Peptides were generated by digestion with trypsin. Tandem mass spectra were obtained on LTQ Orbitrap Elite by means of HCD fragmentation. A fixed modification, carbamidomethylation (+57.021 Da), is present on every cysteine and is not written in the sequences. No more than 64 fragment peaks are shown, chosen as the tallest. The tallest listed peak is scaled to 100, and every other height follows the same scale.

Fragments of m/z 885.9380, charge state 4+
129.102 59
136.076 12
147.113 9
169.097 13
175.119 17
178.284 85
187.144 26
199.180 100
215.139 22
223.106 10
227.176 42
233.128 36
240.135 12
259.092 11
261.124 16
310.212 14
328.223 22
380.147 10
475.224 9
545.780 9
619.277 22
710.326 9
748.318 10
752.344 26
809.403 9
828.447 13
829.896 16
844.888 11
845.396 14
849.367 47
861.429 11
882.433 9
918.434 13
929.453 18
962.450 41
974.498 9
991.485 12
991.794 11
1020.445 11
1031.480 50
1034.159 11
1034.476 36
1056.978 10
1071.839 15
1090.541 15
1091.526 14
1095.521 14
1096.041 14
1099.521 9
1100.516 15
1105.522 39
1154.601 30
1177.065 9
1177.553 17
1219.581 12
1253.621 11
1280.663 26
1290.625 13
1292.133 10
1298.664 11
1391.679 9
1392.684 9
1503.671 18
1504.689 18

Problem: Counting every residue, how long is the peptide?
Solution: Number of residues: 29.

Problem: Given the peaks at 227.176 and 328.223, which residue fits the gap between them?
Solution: gap=101.047; residue=threonine (T); residue mass=101.048

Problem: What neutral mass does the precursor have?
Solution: M = (m/z − 1.00728) × 4 = 3539.723 Da.

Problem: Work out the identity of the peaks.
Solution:
m/z 136.076: Imm-Y
m/z 175.119: y1
m/z 187.144: int IT-CO
m/z 199.180: a2
m/z 215.139: int IT
m/z 227.176: b2
m/z 259.092: int EE
m/z 310.212: b3-H2O
m/z 328.223: b3
m/z 545.780: y8(2+)
m/z 619.277: y4
m/z 748.318: y5
m/z 849.367: y6
m/z 861.429: y21(3+)
m/z 918.434: y15(2+)
m/z 962.450: y7
m/z 1031.480: y17(2+)
m/z 1071.839: y26(3+)
m/z 1090.541: y8
m/z 1095.521: y18(2+)
m/z 1105.522: y27(3+)
m/z 1177.065: y19(2+)
m/z 1219.581: y9
m/z 1290.625: y10
m/z 1391.679: y11
m/z 1392.684: y11 13C

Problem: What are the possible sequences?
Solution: LITLEEEMTKYKPESDELTAEKITEFCHR
How sure: near certain
Not ruled out: none